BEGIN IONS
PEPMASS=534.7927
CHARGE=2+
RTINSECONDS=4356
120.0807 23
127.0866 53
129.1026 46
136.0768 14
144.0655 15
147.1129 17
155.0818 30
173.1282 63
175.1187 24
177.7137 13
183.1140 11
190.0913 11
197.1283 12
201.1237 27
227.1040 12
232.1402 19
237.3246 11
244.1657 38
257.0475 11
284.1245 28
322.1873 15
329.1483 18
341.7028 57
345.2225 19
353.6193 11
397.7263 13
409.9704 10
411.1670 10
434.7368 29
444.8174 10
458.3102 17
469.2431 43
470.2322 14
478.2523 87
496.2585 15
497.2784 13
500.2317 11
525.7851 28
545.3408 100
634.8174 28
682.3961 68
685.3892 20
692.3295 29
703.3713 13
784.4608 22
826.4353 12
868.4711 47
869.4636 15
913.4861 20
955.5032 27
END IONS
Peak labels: y1 at 175.1187, y2 at 232.1402, y3 at 345.2225, y4 at 458.3102, y5 at 545.3408, y6 at 682.3961, y6++ at 341.7028, y8 at 868.4711, y8++ at 434.7368, y9 at 955.5032, y9++ at 478.2523, b2 at 201.1237, y9-H2O++ at 469.2431, b2-H2O at 183.1140, a2 at 173.1282, parent-H2O++ at 525.7851
Best hit: LSGEHSIIGR 99%
Modifications: none
Calculated monoisotopic mass: 1067.5724 Da
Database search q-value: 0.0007
Protein: Superoxide dismutase [Cu-Zn] (Sod1, P08228)
Position in protein: 107-116
Specificity: one end was not made by the enzyme

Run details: Taxonomy: Mus musculus. The protease used was trypsin. Instrument: Orbitrap Exploris 480; fragmentation: HCD.